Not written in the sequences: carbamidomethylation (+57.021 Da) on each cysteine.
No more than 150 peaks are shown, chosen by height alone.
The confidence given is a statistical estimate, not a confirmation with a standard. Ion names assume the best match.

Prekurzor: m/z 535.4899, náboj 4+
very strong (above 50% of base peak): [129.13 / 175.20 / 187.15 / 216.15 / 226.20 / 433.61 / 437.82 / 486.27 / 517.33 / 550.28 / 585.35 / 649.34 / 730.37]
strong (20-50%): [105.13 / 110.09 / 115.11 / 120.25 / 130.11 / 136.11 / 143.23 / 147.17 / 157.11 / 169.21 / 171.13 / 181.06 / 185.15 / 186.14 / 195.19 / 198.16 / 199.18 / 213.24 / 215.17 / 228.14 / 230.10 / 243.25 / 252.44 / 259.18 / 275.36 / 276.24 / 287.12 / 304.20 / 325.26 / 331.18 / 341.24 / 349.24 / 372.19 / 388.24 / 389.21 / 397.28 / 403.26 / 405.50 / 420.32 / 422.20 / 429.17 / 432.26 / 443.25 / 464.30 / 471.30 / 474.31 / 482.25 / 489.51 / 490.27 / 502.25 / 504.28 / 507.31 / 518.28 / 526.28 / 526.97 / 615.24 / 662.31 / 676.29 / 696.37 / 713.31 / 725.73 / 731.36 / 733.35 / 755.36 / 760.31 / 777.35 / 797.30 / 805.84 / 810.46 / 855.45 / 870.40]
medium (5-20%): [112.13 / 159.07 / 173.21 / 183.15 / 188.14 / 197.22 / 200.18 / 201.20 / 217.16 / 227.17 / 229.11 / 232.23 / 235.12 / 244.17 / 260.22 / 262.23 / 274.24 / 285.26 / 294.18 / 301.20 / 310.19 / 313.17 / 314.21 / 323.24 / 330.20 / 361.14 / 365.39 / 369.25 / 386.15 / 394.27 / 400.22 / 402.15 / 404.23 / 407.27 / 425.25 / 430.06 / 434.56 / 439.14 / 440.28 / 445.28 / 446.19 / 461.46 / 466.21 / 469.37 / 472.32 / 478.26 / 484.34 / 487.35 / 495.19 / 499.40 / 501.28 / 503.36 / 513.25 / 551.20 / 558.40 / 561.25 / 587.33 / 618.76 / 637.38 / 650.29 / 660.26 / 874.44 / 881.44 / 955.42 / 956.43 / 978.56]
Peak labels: 175.20 y1, 407.27 y3, 504.28 y4, 662.31 y6, 733.35 y7, 870.40 y8, 676.29 y12^2, 805.84 y14^2, 855.45 y15^2, 216.15 b2, 331.18 b3, 110.09 immonium H
Top hit: SQDVVCVDDHNHASAPMTR
Conf.: confident
Chemical formula: C85H135N29O32S2
Mass error: +1.7 ppm
Bond coverage: 11 of 18

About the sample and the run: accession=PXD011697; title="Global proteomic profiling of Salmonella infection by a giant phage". The sample analysed here came from Salmonella phage SPN3US. Experimental condition: material: cells; medium: M9CA medium with glucose. The digest was prepared with trypsin. Tandem mass spectra were obtained on Orbitrap Fusion Lumos. MS2 resolution: low (0.5 m/z tolerance).